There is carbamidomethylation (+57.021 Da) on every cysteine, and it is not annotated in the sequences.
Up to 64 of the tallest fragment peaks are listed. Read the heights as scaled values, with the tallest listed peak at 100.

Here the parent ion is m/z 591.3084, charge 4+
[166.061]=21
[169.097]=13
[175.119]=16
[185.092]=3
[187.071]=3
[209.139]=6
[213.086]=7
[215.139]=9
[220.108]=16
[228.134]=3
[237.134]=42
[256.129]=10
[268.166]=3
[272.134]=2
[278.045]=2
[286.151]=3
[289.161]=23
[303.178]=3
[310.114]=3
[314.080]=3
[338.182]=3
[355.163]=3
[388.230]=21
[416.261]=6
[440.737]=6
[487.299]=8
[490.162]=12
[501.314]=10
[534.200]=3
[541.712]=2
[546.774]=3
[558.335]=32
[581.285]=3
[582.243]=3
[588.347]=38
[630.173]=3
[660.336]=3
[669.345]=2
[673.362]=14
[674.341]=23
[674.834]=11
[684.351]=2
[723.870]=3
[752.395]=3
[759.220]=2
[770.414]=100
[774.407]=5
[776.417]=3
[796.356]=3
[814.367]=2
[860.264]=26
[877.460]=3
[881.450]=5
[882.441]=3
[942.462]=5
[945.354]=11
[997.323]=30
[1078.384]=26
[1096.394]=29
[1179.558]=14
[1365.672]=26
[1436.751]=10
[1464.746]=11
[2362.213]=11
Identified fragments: 175.119 y1 | 303.178 y2 | 416.261 y3 | 487.299 y4 | 558.335 y5 | 673.362 y6 | 770.414 y7 | 669.345 y19^3+ | 187.071 b2 | 814.367 b8 | 942.462 b9 | 1365.672 b14 | 1464.746 b15 | 286.151 y2-NH3 | 881.450 y8-NH3 | 440.737 y8-H2O^2+ | 796.356 b8-H2O | 546.774 b11-H2O^2+ | 674.341 b14-H2O^2+ | 674.834 b14-NH3^2+ | 723.870 b15-H2O^2+ | 1436.751 a15 | 2362.213 p | 169.097 int PA | 185.092 int SP | 213.086 int PD | 228.134 int VQ | 256.129 int PAS | 268.166 int PAV | 272.134 int DR | 355.163 int PDAA
Ranking:
  EGLGDRGEKPASPAVQPDAALQR, very strong, 99%
Modified residues: none
Elemental formula: C99H164N32O35
Mass error: +0.3 ppm
Cleavages seen: 13 of 22
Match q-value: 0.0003
Source protein: Receptor-type tyrosine-protein phosphatase-like N (PTPRN, Q16849)
Order taken from the database: E1-G2, L3-G4, D5-E8, P10-A14

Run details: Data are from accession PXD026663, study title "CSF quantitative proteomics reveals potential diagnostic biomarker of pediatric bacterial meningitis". Species sampled: Homo sapiens. Experimental condition: material: cerebrospinal fluid. Protease: trypsin. Analysis was carried out on Q Exactive. Fragments with a clear isotope pattern were recalculated as singly charged ions.